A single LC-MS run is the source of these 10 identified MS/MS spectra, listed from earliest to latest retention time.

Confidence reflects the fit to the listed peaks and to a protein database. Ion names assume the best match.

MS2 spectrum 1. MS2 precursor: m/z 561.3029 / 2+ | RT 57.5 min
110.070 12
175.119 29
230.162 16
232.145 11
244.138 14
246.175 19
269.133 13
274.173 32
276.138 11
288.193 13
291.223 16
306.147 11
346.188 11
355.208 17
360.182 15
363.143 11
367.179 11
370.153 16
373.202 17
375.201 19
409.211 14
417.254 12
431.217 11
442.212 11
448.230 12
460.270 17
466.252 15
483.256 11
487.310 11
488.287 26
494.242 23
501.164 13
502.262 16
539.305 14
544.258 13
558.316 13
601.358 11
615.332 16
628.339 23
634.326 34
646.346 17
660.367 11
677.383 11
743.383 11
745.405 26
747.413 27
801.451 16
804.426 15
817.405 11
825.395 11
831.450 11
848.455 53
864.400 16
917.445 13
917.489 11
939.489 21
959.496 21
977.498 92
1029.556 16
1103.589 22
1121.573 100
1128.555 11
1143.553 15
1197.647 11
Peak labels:
175.119: y1
634.326: y6
747.413: y7
848.455: y8
375.201: b2
488.287: b3
646.346: b5
745.405: b6
831.450: y8-NH3
628.339: b5-H2O
Best hit: [iTRAQ4plex]-ETISAVMAR
Confidence in the match: confident
Bond coverage: 6 of 8

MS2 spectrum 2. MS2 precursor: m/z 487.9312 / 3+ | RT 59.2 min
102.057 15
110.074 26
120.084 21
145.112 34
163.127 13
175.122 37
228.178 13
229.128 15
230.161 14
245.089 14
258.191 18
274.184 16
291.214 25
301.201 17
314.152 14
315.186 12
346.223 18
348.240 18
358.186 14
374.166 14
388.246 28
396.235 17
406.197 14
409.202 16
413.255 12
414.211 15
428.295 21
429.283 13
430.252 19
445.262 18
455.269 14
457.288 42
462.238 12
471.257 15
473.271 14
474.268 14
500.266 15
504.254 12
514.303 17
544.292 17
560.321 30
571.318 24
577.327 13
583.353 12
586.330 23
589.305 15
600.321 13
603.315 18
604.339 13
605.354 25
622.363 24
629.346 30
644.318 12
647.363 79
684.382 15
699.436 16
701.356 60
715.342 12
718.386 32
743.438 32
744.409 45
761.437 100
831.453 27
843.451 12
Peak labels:
175.122: y1
274.184: y2
761.437: y6
258.191: b1
457.288: b3
586.330: b4
701.356: b5
413.255: y3-NH3
560.321: y4-NH3
647.363: y5-NH3
743.438: y6-H2O
744.409: y6-NH3
Best hit: [iTRAQ4plex]-LAQEDPSFRVR
Confidence in the match: confident
Bond coverage: 6 of 10

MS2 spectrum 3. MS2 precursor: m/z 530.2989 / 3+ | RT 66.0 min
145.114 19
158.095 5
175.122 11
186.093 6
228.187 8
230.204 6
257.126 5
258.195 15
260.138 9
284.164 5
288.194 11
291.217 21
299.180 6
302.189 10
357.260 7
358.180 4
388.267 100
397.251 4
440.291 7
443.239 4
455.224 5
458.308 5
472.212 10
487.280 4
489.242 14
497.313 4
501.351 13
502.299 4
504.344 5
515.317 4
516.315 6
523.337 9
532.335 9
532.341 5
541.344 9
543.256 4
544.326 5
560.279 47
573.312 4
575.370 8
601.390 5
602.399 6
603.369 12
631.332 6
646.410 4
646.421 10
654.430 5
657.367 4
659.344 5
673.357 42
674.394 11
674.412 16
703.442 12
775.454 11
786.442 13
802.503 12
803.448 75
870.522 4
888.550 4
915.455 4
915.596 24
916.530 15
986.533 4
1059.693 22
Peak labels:
175.122: y1
489.242: y4
560.279: y5
673.357: y6
786.442: y7
986.533: y9
260.138: b1
532.335: b2
603.369: b3
302.189: b3 2+
674.412: b4
803.448: b5
916.530: b6
515.317: b7 2+
158.095: y1-NH3
472.212: y4-NH3
543.256: y5-NH3
504.344: a2
575.370: a3
646.410: a4
775.454: a5
257.126: int ANA
Best hit: [iTRAQ4plex]-DK[iTRAQ4plex]AAEIIANAER
Confidence in the match: confident
Bond coverage: 9 of 11

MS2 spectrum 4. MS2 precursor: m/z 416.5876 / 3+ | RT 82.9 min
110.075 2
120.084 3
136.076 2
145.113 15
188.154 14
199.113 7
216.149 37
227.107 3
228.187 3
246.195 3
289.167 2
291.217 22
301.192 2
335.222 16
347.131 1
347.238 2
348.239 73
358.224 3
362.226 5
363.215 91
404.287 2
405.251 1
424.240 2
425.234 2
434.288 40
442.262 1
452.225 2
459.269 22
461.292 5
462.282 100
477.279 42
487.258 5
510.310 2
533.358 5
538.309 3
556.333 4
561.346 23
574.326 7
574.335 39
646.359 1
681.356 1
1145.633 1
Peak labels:
291.217: y1
348.239: y2
477.279: y3
574.335: y4
216.149: b1
363.215: b2
462.282: b3
561.346: b4
459.269: y3-H2O
188.154: a1
335.222: a2
434.288: a3
533.358: a4
Best hit: [iTRAQ4plex]-AFVVIPEGK[iTRAQ4plex]
Confidence in the match: confident
Bond coverage: 8 of 8

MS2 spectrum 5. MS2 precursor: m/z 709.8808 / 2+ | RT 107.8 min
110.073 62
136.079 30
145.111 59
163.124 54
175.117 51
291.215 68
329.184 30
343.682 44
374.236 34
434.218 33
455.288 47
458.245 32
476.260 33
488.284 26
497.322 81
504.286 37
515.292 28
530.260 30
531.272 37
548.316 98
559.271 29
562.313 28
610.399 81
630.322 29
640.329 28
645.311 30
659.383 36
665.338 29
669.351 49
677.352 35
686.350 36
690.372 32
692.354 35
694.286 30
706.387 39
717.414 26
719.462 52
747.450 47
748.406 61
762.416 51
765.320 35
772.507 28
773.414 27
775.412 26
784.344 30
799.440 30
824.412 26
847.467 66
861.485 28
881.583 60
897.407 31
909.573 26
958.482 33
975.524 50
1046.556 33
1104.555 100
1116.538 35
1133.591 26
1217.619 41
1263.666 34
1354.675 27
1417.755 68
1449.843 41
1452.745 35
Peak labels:
291.215: y1
694.286: b4
765.320: b5
110.073: immonium H
Best hit: [iTRAQ4plex]-VC[Methylthio]WDAILHK[iTRAQ4plex]
Confidence in the match: probable
Bond coverage: 3 of 8

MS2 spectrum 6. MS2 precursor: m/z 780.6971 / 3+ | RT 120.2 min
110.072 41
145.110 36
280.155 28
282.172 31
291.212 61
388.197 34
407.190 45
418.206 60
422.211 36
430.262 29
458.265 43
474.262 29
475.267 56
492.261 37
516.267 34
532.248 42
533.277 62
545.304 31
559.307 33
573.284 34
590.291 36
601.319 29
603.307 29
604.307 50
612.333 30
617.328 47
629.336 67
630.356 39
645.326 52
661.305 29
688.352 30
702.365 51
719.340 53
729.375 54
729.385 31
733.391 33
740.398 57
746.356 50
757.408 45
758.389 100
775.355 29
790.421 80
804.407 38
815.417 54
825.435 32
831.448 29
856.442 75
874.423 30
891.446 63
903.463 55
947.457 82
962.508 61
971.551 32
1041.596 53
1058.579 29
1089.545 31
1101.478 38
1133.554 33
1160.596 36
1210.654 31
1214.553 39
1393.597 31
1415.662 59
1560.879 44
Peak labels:
533.277: y4
733.391: y6
1393.597: y12
422.211: b3
719.340: b6
947.457: b8
110.072: immonium H
Best hit: [iTRAQ4plex]-GYGPAELDPC[Methylthio]GYHGVTPFNR
Confidence in the match: probable
Bond coverage: 5 of 19

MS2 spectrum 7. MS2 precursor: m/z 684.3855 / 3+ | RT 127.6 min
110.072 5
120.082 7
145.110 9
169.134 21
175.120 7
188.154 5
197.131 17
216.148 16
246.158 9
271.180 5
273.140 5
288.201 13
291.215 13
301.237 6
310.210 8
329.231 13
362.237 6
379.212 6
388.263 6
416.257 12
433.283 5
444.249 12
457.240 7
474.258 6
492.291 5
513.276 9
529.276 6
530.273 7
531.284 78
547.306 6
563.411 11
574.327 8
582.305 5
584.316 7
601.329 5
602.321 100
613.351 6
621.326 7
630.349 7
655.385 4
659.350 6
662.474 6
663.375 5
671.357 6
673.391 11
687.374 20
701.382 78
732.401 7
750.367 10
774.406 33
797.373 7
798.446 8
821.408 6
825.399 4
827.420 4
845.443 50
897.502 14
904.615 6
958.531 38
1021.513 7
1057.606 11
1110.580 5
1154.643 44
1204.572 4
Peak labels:
175.120: y1
288.201: y2
474.258: y4
630.349: y6
687.374: y7
774.406: y8
845.443: y9
958.531: y10
1057.606: y11
1154.643: y12
216.148: b1
329.231: b2
416.257: b3
531.284: b4
602.321: b5
701.382: b6
798.446: b7
897.502: b8
271.180: y2-NH3
457.240: y4-NH3
827.420: y9-H2O
513.276: b4-H2O
584.316: b5-H2O
188.154: a1
301.237: a2
388.263: a3
574.327: a5
673.391: a6
310.210: int PVI
145.110: tag ion
Best hit: [iTRAQ4plex]-AISDAVPVPVIASGGVGEIR
Confidence in the match: confident
Bond coverage: 17 of 19

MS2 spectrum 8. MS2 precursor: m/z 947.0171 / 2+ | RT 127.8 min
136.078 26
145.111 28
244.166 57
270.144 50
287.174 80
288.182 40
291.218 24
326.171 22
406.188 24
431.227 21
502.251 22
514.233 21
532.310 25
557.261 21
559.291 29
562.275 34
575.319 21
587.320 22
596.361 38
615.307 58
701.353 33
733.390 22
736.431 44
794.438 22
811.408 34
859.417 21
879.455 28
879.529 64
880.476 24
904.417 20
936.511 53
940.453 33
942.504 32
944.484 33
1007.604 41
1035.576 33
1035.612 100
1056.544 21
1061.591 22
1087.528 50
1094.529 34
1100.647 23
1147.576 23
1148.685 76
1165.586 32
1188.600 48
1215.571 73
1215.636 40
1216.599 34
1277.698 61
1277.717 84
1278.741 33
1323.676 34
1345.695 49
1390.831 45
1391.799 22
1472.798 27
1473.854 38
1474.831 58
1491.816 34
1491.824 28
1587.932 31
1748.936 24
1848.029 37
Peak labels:
291.218: y1
596.361: y4
559.291: b4
701.353: b6
145.111: tag ion
Best hit: [iTRAQ4plex]-ADLDAALELLQPAHK[iTRAQ4plex]
Confidence in the match: probable
Bond coverage: 4 of 14

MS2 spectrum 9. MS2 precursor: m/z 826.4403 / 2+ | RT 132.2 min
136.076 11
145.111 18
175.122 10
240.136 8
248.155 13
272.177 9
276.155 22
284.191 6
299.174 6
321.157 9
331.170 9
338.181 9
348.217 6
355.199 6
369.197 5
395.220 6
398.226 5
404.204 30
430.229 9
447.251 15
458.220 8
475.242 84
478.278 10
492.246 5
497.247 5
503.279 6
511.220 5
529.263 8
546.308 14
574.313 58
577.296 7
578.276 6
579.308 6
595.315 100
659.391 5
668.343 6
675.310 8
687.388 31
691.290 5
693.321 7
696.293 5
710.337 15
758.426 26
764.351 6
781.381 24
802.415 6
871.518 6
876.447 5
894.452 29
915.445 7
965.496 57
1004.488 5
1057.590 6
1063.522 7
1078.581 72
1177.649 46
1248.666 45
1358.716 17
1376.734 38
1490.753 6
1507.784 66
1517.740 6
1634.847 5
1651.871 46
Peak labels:
175.122: y1
338.181: y2
595.315: y5
710.337: y6
781.381: y7
894.452: y8
965.496: y9
1078.581: y10
1177.649: y11
1248.666: y12
1376.734: y13
276.155: b1
404.204: b2
475.242: b3
574.313: b4
687.388: b5
758.426: b6
871.518: b7
1057.590: b9
321.157: y2-NH3
577.296: y5-H2O
693.321: y6-NH3
764.351: y7-NH3
876.447: y8-H2O
1358.716: y13-H2O
458.220: b3-NH3
248.155: a1
447.251: a3
136.076: immonium Y
Best hit: [iTRAQ4plex]-MQAVLALADGSIYR
Confidence in the match: confident
Bond coverage: 11 of 13

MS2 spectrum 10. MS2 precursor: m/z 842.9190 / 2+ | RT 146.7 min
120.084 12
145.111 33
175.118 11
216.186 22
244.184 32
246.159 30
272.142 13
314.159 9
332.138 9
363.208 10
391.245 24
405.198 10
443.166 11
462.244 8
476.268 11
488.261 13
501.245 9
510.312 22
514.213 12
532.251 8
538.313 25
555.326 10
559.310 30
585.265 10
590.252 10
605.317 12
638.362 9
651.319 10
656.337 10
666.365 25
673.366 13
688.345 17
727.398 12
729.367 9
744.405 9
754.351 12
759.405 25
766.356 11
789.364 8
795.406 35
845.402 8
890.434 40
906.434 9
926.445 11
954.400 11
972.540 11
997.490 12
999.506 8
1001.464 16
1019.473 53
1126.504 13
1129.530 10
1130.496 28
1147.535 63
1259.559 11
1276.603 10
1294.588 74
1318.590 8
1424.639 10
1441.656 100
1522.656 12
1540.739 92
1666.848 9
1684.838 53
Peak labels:
175.118: y1
246.159: y2
559.310: y5
688.345: y6
759.405: y7
890.434: y8
1019.473: y9
1147.535: y10
1294.588: y11
1441.656: y12
391.245: b2
538.313: b3
666.365: b4
795.406: b5
926.445: b6
997.490: b7
1001.464: y9-H2O
501.245: y9-H2O 2+
1129.530: y10-H2O
1130.496: y10-NH3
1276.603: y11-H2O
1424.639: y12-NH3
216.186: a1
510.312: a3
1684.838: prec
Best hit: [iTRAQ4plex]-VFFQEMAEAIEAR
Confidence in the match: confident
Bond coverage: 10 of 12

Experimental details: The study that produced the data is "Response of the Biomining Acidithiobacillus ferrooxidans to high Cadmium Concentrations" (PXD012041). The material is from Acidithiobacillus ferrooxidans ATCC 53993. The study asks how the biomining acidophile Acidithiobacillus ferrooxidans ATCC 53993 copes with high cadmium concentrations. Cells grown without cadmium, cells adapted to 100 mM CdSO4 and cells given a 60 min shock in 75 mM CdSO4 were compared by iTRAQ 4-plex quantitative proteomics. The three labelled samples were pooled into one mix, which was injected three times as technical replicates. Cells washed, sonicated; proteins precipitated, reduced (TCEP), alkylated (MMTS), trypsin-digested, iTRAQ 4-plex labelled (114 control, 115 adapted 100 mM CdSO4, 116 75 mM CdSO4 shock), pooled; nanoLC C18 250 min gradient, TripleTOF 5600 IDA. Experimental condition: strain: ATCC 53993; material: cells; itraq mix: control (114), adapted to 100 mM CdSO4 (115), 60 min shock in 75 mM CdSO4 (116). Proteolytic enzyme: trypsin. Instrument = TripleTOF 5600.